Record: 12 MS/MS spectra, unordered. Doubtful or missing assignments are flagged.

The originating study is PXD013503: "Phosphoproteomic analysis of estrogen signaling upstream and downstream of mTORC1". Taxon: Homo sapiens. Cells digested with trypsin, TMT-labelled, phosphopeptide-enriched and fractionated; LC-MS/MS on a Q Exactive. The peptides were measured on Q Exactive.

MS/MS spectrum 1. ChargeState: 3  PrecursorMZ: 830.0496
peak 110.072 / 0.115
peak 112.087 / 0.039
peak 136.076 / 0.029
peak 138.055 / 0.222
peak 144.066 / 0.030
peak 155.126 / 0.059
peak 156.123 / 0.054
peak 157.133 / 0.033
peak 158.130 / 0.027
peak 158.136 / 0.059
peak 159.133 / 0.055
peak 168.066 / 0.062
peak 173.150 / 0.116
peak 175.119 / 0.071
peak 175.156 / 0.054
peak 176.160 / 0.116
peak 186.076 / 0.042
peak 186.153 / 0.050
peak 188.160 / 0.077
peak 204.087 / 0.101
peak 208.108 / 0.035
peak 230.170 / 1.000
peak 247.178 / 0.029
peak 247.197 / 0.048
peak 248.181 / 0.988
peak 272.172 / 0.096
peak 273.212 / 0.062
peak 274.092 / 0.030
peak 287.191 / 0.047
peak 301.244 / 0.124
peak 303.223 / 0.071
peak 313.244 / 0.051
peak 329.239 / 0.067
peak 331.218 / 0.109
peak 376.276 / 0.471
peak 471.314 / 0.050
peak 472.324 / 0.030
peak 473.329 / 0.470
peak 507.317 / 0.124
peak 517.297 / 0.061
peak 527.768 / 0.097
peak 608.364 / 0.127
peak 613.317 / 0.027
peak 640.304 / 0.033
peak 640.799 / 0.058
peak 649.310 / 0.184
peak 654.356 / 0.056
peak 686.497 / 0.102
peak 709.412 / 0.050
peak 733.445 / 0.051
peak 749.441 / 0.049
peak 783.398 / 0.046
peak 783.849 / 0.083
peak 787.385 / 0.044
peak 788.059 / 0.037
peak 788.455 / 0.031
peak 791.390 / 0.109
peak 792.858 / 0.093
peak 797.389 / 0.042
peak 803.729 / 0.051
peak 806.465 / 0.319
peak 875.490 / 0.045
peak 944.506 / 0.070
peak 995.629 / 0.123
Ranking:
1. (+229.16)-TWHERDQDMSS(+79.97)PTTMK(+229.16) (prob. 0.95)
2. (+229.16)-TWHERDQDMS(+79.97)SPTTMK(+229.16) (prob. 0.05)
Positional isomers that this scan does not fully resolve.
Chemical formula: C96[13C]8H165N26[15N]2O36PS2 | Calculated mass: 2487.1329 Da | Mass error: -2.4 ppm | Matched intensity: 43%
Ion assignments (best match): [(110.072, "imm H"), (112.087, "imm R-17"), (230.170, "cleaved tag"), (303.223, "a_1"), (331.218, "b_1"), (376.276, "y_1"), (507.317, "y_2"), (517.297, "b_2"), (527.768, "b_6^2"), (608.364, "y_3"), (640.304, "b_8-18^2"), (640.799, "b_8-17^2"), (649.310, "b_8^2"), (654.356, "b_3"), (709.412, "y_4"), (783.398, "b_4"), (788.455, "y_5-18"), (792.858, "b_11-98^2"), (797.389, "precursor-98^3"), (806.465, "y_5"), (875.490, "y_6-98")]

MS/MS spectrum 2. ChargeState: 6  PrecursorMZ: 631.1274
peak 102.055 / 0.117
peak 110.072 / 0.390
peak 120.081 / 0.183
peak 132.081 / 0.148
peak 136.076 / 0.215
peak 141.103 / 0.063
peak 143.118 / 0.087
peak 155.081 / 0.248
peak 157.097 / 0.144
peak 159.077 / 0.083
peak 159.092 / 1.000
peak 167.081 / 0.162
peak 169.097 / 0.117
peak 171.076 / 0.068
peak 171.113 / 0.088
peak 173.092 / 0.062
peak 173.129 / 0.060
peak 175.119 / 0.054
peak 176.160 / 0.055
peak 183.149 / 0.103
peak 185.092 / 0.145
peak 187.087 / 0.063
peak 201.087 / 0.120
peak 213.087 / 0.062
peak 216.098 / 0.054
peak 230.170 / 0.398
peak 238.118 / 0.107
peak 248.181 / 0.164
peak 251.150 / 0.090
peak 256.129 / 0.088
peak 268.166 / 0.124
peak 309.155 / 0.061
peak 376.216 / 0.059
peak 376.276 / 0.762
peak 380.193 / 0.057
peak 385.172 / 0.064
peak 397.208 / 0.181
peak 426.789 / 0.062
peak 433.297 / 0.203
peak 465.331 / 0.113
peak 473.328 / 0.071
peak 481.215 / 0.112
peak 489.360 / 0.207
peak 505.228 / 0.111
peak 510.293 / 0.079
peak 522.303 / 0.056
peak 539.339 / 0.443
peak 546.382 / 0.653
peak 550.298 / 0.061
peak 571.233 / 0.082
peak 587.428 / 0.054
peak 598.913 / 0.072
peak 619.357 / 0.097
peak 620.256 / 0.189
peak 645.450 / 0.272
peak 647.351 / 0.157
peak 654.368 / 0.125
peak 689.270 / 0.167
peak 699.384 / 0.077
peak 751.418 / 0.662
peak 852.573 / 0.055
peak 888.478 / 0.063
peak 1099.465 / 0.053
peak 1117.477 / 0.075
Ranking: not identified

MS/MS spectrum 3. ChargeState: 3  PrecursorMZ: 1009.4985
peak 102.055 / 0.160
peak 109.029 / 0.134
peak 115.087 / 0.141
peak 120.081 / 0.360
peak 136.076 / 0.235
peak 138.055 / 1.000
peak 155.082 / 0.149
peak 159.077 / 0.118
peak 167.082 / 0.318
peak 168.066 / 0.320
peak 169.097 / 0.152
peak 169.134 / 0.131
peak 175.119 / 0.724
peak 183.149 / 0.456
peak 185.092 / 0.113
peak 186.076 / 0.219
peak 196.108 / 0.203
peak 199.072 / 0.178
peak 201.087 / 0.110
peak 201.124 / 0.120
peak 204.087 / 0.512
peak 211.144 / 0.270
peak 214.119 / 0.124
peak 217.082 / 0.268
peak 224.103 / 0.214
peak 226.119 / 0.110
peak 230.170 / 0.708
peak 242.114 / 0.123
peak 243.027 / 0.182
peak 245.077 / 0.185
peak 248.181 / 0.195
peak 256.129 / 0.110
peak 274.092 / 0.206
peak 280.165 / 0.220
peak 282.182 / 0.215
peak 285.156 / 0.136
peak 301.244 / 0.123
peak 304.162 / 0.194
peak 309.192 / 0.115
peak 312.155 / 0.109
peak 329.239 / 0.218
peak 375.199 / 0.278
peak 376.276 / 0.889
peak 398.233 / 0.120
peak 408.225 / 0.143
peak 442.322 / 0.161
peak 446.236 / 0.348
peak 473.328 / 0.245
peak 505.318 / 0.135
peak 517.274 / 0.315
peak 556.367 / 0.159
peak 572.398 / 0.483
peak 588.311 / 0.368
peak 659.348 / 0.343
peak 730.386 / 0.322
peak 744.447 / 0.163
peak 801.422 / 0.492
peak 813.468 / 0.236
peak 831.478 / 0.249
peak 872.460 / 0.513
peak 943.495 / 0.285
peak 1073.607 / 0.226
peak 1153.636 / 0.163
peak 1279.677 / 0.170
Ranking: not identified

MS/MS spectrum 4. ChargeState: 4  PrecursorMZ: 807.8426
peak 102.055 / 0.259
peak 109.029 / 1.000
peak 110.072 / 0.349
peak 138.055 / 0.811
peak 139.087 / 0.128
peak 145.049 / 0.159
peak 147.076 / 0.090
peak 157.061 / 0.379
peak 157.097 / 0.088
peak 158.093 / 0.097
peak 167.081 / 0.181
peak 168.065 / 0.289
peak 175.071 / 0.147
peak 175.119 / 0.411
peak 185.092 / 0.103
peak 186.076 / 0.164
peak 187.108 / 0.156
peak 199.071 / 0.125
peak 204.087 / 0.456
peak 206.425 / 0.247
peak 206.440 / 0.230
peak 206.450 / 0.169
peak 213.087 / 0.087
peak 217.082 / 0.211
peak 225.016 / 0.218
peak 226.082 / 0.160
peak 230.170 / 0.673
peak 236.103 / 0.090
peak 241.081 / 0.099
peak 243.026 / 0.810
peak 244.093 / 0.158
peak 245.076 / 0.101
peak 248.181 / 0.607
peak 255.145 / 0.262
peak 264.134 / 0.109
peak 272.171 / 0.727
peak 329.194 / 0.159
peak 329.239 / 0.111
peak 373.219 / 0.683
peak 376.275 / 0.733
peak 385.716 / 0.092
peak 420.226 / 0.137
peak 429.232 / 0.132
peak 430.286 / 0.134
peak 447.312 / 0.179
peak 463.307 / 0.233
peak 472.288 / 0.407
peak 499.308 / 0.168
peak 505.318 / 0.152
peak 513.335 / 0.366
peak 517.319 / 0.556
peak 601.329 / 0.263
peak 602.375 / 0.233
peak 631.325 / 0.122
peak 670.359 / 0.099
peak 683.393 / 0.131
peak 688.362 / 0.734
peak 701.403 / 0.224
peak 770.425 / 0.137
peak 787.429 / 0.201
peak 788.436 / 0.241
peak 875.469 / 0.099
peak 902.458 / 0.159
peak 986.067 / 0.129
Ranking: not identified

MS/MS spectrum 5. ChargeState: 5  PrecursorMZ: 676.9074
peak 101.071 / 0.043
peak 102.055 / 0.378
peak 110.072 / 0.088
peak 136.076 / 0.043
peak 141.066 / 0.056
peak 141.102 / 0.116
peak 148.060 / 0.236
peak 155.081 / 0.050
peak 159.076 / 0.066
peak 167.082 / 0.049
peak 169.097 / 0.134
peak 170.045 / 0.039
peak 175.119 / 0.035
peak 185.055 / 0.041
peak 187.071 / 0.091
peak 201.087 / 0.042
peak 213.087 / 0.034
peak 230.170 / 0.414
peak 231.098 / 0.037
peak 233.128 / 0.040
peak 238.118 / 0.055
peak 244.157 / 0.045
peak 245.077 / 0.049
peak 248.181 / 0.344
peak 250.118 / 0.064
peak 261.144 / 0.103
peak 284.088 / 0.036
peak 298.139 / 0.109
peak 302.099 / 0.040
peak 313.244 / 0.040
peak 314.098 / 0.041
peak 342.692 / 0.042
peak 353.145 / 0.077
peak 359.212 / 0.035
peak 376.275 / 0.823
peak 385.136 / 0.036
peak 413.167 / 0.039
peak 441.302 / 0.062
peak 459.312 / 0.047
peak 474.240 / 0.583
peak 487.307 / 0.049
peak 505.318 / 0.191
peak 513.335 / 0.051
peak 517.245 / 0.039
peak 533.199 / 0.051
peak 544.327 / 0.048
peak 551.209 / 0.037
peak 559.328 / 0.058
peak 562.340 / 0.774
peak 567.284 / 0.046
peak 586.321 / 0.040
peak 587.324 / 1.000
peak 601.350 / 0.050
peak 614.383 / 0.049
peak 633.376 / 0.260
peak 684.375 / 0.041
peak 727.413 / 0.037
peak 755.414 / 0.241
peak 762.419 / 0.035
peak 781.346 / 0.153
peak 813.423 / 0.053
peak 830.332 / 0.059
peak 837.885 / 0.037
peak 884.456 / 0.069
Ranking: no confident match

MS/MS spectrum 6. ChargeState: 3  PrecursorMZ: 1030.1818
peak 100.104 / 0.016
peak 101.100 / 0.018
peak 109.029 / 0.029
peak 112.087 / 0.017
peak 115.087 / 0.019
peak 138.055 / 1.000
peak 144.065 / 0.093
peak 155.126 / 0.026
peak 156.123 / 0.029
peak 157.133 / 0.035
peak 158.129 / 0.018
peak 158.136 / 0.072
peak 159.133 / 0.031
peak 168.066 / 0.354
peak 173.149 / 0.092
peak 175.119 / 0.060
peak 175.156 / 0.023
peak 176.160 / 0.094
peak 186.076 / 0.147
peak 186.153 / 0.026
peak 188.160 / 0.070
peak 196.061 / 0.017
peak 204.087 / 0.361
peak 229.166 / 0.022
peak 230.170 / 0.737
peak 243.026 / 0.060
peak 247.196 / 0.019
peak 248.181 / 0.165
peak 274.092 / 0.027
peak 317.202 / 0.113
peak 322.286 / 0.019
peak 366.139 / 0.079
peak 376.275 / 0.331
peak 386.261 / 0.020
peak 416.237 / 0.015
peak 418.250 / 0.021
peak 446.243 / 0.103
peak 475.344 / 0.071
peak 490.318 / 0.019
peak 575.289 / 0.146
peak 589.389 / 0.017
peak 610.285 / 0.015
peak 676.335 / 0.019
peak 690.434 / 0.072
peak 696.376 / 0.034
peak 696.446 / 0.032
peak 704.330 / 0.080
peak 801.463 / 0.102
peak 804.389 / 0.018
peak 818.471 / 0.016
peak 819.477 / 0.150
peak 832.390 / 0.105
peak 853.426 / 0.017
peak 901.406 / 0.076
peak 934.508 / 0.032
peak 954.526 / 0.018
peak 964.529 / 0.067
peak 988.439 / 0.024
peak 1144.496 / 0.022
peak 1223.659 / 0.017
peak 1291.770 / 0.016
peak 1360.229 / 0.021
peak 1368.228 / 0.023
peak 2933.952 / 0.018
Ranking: unassigned

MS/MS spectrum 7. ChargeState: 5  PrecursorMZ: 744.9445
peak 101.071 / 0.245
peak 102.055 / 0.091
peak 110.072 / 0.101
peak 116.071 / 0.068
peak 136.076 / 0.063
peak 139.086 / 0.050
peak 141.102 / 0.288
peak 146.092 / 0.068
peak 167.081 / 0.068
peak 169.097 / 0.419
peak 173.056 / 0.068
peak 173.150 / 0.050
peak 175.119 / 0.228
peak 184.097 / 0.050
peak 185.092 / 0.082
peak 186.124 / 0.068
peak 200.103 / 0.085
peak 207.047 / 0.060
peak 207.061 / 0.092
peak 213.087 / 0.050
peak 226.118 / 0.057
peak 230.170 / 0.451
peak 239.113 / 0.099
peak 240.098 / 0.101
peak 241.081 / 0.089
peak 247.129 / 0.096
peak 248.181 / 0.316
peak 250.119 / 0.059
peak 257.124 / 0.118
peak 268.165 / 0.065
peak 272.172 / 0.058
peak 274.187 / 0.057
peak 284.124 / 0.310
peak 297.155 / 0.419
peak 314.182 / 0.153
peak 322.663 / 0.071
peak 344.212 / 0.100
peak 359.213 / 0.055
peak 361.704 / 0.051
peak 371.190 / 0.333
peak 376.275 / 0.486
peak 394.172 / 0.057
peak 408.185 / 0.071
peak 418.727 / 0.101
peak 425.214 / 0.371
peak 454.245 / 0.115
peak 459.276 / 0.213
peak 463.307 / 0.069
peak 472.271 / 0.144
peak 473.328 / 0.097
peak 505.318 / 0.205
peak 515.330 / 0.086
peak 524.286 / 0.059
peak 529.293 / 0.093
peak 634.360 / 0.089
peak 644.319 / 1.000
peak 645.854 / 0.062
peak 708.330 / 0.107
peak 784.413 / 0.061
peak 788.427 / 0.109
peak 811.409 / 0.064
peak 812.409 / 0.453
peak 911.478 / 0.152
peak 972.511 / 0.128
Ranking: not identified

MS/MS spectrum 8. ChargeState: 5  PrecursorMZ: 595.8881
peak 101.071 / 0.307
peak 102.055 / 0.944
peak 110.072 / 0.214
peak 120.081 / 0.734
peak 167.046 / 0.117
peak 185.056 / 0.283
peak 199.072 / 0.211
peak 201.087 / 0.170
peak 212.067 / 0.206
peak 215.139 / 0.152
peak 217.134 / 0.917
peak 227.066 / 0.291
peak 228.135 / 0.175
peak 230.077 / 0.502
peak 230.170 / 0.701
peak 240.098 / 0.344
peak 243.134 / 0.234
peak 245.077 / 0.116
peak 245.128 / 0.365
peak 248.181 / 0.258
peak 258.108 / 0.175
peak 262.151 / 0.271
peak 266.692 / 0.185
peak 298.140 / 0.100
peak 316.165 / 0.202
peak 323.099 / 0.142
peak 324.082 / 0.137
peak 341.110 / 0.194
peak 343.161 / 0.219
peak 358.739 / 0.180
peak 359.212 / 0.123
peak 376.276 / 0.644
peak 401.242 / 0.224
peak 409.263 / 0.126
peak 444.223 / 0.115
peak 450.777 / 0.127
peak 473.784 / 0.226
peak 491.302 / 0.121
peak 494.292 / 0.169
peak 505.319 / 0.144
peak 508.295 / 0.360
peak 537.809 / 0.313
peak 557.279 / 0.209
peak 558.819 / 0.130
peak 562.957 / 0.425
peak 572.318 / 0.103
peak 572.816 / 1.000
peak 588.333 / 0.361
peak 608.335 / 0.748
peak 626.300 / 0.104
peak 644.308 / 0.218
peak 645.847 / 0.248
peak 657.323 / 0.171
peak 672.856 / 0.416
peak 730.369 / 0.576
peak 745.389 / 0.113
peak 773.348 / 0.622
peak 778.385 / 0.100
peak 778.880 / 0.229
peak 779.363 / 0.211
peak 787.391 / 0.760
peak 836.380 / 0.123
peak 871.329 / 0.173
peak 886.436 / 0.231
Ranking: no reliable match

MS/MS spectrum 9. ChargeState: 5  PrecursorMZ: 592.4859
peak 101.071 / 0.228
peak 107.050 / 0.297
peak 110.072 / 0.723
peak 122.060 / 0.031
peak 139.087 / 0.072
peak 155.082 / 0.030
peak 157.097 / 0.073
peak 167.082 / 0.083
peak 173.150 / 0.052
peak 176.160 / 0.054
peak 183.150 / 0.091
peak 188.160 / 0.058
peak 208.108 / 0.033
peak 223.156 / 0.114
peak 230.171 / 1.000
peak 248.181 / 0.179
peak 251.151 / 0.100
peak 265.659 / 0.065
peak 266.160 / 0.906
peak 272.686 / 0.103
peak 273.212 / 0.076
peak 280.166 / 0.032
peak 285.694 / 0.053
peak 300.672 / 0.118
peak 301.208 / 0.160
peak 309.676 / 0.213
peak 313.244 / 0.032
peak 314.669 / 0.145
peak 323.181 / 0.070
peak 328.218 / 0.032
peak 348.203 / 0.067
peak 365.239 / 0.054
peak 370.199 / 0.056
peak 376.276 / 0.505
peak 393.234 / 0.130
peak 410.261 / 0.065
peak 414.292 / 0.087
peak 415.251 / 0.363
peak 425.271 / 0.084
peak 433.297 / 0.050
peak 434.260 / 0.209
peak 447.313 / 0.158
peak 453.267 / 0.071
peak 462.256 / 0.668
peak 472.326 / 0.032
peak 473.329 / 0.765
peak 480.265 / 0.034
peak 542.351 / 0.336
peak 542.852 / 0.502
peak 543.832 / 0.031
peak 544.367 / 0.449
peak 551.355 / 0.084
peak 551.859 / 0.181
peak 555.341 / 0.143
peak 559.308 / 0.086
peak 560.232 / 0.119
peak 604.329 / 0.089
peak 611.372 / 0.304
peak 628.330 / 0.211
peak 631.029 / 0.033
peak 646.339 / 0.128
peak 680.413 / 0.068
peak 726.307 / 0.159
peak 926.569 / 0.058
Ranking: not identified

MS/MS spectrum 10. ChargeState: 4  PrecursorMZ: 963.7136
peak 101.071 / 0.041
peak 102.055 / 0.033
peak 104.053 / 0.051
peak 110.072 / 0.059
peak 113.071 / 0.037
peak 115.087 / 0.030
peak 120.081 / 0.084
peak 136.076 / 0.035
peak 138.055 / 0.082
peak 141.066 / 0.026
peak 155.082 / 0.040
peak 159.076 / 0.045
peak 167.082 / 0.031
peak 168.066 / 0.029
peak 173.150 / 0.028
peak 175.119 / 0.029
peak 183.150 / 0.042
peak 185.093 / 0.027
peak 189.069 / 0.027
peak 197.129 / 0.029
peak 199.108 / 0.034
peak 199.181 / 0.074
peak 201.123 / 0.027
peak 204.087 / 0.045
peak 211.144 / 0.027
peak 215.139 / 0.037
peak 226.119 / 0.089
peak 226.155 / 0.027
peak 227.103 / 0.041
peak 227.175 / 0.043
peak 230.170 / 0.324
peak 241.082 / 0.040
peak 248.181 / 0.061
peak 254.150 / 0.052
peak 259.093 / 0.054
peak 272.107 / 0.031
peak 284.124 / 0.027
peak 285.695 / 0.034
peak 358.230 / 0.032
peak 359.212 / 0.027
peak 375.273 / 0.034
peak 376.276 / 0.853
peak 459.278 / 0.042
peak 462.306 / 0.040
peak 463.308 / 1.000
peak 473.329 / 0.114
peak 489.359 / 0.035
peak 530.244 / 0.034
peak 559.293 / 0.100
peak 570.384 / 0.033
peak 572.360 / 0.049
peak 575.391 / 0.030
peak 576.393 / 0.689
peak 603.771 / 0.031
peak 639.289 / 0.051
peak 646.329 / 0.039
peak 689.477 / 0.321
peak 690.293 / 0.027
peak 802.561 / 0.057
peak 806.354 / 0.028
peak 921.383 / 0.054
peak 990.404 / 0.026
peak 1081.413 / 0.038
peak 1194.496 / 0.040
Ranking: no reliable match

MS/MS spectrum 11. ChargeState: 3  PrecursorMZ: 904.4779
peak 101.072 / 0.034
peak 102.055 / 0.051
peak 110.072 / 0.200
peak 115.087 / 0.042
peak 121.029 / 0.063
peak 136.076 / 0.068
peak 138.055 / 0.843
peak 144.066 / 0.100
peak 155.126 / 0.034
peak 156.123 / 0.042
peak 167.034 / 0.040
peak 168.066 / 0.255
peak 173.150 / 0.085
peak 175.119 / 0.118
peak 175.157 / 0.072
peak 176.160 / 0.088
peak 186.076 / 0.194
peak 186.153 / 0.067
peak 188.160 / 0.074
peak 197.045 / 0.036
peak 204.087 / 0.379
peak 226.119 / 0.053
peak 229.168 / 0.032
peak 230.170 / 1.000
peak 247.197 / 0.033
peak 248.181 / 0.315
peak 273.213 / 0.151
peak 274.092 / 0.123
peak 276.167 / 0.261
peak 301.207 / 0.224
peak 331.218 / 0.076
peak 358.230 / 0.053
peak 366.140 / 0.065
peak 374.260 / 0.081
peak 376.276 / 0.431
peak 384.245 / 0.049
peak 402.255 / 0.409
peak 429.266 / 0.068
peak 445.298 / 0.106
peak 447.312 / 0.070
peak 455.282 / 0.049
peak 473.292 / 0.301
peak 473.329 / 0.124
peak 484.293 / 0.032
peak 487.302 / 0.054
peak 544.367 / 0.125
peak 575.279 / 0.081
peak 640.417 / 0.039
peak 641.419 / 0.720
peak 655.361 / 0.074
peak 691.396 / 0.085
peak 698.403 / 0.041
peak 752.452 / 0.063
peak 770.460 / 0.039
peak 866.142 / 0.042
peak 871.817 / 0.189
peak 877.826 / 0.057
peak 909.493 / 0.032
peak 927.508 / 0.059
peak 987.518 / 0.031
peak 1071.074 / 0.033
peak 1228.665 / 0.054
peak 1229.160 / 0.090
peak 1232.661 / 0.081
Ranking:
1. (+229.16)-ATAPQTQHVS(+79.97)PMRQVEPPAK(+229.16) (prob. 0.90)
2. (+229.16)-ATAPQT(+79.97)QHVSPMRQVEPPAK(+229.16) (prob. 0.05)
Positional isomers that this scan does not fully resolve.
Chemical formula: C109[13C]8H194N31[15N]2O36PS | Calculated mass: 2710.4032 Da | Mass error: +3.2 ppm | Matched intensity: 51%
Ion assignments (best match): [(101.072, "imm Q"), (102.055, "imm E"), (110.072, "imm H"), (230.170, "cleaved tag"), (273.213, "a_1"), (301.207, "b_1"), (374.260, "a_2"), (376.276, "y_1"), (384.245, "b_2-18"), (402.255, "b_2"), (445.298, "a_3"), (447.312, "y_2"), (455.282, "b_3-18"), (473.292, "b_3"), (544.367, "y_3"), (641.419, "y_4"), (691.396, "y_10^2"), (698.403, "b_5"), (752.452, "y_5-18"), (770.460, "y_5"), (871.817, "precursor-98^3"), (909.493, "b_7-18"), (927.508, "b_7"), (1071.074, "y_17-98^2"), (1232.661, "b_10-98")]

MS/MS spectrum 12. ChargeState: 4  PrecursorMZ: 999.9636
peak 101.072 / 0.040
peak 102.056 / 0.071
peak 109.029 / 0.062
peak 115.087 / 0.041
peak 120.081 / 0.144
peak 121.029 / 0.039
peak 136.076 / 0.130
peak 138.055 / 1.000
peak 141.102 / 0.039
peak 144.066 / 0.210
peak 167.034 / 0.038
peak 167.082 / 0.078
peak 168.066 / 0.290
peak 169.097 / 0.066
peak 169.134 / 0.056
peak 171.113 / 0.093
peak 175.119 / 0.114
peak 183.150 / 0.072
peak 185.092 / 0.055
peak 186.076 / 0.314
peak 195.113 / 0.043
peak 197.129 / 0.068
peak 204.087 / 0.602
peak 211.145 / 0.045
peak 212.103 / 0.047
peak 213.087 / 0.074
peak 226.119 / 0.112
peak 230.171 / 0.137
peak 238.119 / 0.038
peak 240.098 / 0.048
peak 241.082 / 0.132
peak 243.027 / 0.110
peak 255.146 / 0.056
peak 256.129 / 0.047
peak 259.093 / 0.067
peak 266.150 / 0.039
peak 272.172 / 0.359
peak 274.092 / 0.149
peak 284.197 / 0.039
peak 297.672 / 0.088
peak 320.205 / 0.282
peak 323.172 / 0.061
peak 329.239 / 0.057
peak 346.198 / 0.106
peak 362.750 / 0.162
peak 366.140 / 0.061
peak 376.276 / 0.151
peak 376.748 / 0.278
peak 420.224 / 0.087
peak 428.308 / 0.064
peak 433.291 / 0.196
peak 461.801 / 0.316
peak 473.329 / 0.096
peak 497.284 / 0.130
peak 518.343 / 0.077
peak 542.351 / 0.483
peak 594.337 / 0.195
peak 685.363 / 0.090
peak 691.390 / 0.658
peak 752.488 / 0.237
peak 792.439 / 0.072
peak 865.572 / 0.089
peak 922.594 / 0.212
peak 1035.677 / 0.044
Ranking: no peptide assigned